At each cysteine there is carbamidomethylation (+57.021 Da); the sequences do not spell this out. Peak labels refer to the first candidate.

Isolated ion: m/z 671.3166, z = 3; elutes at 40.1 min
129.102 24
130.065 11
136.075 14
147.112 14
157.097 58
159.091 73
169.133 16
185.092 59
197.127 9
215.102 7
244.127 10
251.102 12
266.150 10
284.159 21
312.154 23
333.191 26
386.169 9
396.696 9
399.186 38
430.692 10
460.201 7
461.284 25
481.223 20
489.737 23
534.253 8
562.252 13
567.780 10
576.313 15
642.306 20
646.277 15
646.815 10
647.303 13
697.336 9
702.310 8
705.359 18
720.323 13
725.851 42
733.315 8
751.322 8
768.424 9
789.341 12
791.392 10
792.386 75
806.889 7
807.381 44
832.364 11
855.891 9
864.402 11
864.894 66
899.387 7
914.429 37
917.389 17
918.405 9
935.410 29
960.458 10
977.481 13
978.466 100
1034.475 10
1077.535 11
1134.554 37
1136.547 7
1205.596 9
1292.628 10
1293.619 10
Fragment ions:
978.466 → y7
792.386 → y6
159.091 → immonium W
864.894 → y15 2+
185.092 → b2
157.097 → a2
807.381 → y14 2+
725.851 → y13 2+
399.186 → b4
1134.554 → y9
914.429 → y16 2+
935.410 → b10
333.191 → y2
461.284 → y3
129.102 → y1-H2O
489.737 → y7 2+
312.154 → internal PVD
284.159 → b3
642.306 → y17 3+
481.223 → y7-NH3 2+
705.359 → y5
917.389 → b10-H2O
169.133 → internal PV-CO
576.313 → y4
147.112 → y1
136.075 → immonium Y
720.323 → b7
562.252 → b5
789.341 → b8-H2O
1077.535 → y8
960.458 → y7-H2O
1034.475 → b11
1292.628 → y11
266.150 → b3-H2O
244.127 → internal DK
567.780 → y9 2+
646.815 → y11 2+
396.696 → y6 2+
197.127 → internal PV
1205.596 → y10
697.336 → y12 2+
855.891 → y15-H2O 2+
534.253 → a5
702.310 → b7-H2O
460.201 → internal SQ(+0.98)DK
215.102 → internal VD
Leading candidate: SPVDYGTSAGVWSQ(+0.98)DKWK
Assignment confidence: firm, 98%
Modified residues: deamidation on Q14
Protein match: YTH domain-containing family protein 1 (YTHDF1, Q9BYJ9)
Taxon: Homo sapiens
Observed mass: 2010.928 Da

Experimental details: The material is from Homo sapiens. The proteins had been digested by trypsin. Fragmentation was done with HCD.